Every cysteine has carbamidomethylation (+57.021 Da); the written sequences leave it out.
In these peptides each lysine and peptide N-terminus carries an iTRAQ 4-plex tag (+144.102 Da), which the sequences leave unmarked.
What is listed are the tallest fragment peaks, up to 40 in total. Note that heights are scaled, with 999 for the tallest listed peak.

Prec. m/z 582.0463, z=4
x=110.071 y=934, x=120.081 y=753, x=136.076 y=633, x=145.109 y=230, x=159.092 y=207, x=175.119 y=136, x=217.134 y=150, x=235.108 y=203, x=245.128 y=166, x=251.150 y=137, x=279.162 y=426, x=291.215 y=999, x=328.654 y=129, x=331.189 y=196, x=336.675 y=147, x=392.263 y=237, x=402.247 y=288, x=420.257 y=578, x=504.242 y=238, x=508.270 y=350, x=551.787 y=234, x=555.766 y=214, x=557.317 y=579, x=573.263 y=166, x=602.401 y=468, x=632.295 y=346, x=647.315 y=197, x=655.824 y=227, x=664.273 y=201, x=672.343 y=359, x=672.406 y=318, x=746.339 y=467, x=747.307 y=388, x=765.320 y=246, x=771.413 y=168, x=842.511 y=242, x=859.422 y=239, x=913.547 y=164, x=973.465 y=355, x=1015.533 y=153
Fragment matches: imm. H at 110.071, imm. F at 120.081, tag ion at 145.109, imm. W at 159.092, PF-CO internal at 217.134, PF internal at 245.128, HL internal at 251.150, y3++ at 279.162, y1 at 291.215, b1 at 331.189, y4++ at 336.675, y2-H2O at 402.247, y2 at 420.257, y7++ at 508.270, y8++ at 551.787, b7++ at 555.766, y3 at 557.317, b3 at 632.295, b9-NH3++ at 647.315, b9++ at 655.824, y4 at 672.343, b4 at 746.339, y5 at 771.413, b5 at 859.422, b6 at 973.465, y7 at 1015.533
Leading candidate: WWDNLNHLSPFVDHEK
Confidence in the match: 99%
Could also be: none in contention
Formula: C103[13C]6H153N27[15N]2O28 | Calculated monoisotopic mass: 2324.1582 Da | Cleavages seen: 13 of 15 | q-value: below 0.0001 | Protein match: Isopentenyl-diphosphate Delta-isomerase 1 (Idi1, P58044) | Residues: 208-223

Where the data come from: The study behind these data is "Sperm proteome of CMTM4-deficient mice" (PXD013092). The biological source of the sample is Mus musculus. Conditions of this sample: material: sperm; itraq mix: Cmtm4 knockout and wild type. Proteins were digested with trypsin. The measurements were made on Q Exactive.